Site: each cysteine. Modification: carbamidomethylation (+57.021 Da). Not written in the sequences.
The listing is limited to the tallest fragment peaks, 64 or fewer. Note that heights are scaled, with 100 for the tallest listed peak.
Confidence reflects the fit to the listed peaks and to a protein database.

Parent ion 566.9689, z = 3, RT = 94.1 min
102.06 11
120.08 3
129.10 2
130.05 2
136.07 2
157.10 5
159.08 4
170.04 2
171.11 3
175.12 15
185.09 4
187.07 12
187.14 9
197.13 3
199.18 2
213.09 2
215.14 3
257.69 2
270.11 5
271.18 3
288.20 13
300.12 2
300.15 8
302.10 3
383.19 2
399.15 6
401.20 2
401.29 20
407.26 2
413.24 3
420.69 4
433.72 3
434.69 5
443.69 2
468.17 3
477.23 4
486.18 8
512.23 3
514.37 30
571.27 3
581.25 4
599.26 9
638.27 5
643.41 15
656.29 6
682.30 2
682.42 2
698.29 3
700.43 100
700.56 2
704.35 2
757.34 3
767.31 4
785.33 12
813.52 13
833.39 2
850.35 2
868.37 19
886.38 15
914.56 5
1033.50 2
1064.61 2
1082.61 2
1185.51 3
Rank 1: SPDGELGETLGELLIR - 0.99
Modifications: none
Molecular formula: C73H123N19O27
Precursor mass error: +0.8 ppm
Matched intensity: 88%
Backbone bonds with an ion: 13 of 15
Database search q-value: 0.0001
Protein: phospholipase D (AXG93_2507s1170, A0A176W7D8)
Position in protein: 435-450
Protein's organism: Marchantia polymorpha
Observed mass: 1697.885 Da
Residues the ladder does not order: S1-P2, G4-E5
Assigned peaks:
102.06 11 imm(E)
120.08 3 ?
129.10 2 ?
130.05 2 ?
136.07 2 ?
157.10 5 a2
159.08 4 internal GE-CO
170.04 2 ?
171.11 3 internal LG
175.12 15 y1
185.09 4 b2
187.07 12 internal GE
187.14 9 internal TL-CO
197.13 3 internal TL-H2O
199.18 2 ?
213.09 2 internal PD
215.14 3 internal TL
257.69 2 y4^2
270.11 5 internal PDG
271.18 3 y2-NH3
288.20 13 y2
300.12 2 b3
300.15 8 internal GEL
302.10 3 internal DGE
383.19 2 ?
399.15 6 internal PDGE
401.20 2 internal LGET
401.29 20 y3
407.26 2 y7^2
413.24 3 internal LGEL
420.69 4 ?
433.72 3 ?
434.69 5 ?
443.69 2 ?
468.17 3 b5-H2O
477.23 4 ?
486.18 8 b5
512.23 3 internal PDGEL
514.37 30 y4
571.27 3 a6
581.25 4 b6-H2O
599.26 9 b6
638.27 5 b7-H2O
643.41 15 y5
656.29 6 b7
682.30 2 ?
682.42 2 y6-H2O
698.29 3 ?
700.43 100 y6
700.56 2 ?
704.35 2 ?
757.34 3 ?
767.31 4 b8-H2O
785.33 12 b8
813.52 13 y7
833.39 2 ?
850.35 2 ?
868.37 19 b9-H2O
886.38 15 b9
914.56 5 y8
1033.50 2 ?
1064.61 2 ?
1082.61 2 y10-H2O
1185.51 3 ?

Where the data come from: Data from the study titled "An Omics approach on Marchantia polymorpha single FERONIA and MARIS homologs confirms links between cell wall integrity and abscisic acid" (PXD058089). Organism(s): Marchantia polymorpha. Protease for the digest: trypsin. Fragmentation: HCD; instrument: Q Exactive Plus.